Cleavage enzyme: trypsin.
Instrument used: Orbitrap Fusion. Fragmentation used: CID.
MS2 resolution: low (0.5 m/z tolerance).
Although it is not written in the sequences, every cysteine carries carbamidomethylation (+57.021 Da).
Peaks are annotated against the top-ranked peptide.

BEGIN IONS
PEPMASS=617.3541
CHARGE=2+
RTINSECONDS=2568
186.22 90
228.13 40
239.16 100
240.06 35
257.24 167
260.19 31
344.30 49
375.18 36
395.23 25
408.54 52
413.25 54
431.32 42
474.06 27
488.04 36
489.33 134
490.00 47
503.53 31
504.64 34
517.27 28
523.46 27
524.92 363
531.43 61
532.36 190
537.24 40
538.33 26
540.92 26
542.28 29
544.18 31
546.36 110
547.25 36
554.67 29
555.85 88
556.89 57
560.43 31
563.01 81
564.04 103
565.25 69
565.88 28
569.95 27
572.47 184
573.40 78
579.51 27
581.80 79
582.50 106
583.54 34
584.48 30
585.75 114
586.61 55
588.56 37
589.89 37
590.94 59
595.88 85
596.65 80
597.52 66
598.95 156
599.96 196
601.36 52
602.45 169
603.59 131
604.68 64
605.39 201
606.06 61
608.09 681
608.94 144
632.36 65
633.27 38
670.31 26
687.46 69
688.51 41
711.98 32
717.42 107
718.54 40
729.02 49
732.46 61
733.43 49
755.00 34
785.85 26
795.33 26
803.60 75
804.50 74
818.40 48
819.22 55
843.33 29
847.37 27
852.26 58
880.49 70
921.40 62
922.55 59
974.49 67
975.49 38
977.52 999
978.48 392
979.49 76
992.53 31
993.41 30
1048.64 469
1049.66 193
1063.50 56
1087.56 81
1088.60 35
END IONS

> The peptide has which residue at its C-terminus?
K = lysine.

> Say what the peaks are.
y2 260.19 | y5 531.43 | y6 602.45 | y7 717.42 | y8 880.49 | y9 977.52 | y10 1048.64 | y10^2 524.92 | b2 186.22 | b3 257.24 | b5 517.27 | b6 632.36 | b10 974.49 | b11 1087.56 | b3-18 239.16 | a5 or y9^2 489.33 | p-18^2 608.09 | y7 M+1 718.54 | b10 M+1 975.49 | y9 M+1 978.48 | y10 M+1 1049.66 | b11 M+1 1088.60

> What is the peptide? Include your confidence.
1. GKAPYDASALLK	99%